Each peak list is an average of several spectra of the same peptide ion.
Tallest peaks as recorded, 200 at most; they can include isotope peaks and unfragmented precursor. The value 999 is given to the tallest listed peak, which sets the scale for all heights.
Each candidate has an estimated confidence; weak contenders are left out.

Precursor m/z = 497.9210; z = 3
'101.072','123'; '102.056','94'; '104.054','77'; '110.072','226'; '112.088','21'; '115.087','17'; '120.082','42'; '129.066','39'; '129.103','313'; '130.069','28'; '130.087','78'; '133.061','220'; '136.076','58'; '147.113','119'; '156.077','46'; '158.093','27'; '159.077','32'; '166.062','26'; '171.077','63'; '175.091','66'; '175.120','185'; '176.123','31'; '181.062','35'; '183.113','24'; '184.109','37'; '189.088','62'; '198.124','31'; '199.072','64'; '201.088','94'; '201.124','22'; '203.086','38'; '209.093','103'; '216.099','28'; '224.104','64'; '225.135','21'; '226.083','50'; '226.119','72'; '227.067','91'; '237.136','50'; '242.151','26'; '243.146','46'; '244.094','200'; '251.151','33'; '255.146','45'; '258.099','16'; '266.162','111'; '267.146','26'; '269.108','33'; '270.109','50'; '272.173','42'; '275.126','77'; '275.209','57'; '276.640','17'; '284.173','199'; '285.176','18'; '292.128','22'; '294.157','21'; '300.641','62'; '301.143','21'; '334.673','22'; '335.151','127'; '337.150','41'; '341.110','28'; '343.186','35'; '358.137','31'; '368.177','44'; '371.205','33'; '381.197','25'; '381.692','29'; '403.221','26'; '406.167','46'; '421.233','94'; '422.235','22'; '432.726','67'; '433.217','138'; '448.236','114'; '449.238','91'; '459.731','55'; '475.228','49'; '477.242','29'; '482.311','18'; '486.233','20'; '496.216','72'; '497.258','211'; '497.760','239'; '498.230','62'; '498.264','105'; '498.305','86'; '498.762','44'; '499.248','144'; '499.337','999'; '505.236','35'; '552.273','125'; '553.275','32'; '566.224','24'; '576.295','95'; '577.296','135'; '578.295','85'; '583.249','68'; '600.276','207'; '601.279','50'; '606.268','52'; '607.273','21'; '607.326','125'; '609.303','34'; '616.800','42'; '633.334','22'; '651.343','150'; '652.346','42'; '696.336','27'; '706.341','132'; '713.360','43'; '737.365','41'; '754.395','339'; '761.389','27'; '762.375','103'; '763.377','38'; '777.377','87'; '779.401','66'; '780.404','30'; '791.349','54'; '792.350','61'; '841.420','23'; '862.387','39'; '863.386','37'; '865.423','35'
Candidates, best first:
- NKQNDLQVMHHK 99%
PTMs: none; Bond coverage: 9 of 11; Order not fixed by the main ion series: N1-K2, N4-D5
Peaks accounted for: y1 at 147.113, y2 at 284.173, y3 at 421.233, y4 at 552.273, y4^2 at 276.640, y5 at 651.343, y6 at 779.401, b2 at 243.146, b3 at 371.205, b5 at 600.276, b5^2 at 300.641, b6 at 713.360, b7 at 841.420, y1-H2O at 129.103, y1-NH3 at 130.087, y2-H2O at 266.162, y2-NH3 at 267.146, y3-H2O at 403.221, y6-NH3 at 762.375, y6-NH3^2 at 381.692, y10-NH3^2 at 616.800, b2-H2O at 225.135, b2-NH3 at 226.119, b5-NH3 at 583.249, b5-NH3^2 at 292.128, b6-NH3 at 696.336, int(QND) at 358.137, int(VMH) at 368.177, int(MHH) at 406.167, int(KQND) at 486.233, int(VMHH) at 505.236, immonium Q at 101.072, immonium M at 104.054, immonium H at 110.072, y2+i at 285.176, b5^2+i at 301.143, y3+i at 422.235, y4+i at 553.275, b5+i at 601.279, y5+i at 652.346, y6-NH3+i at 763.377, y6+i at 780.404

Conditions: organism=Escherichia coli. Acquired with HCD fragmentation.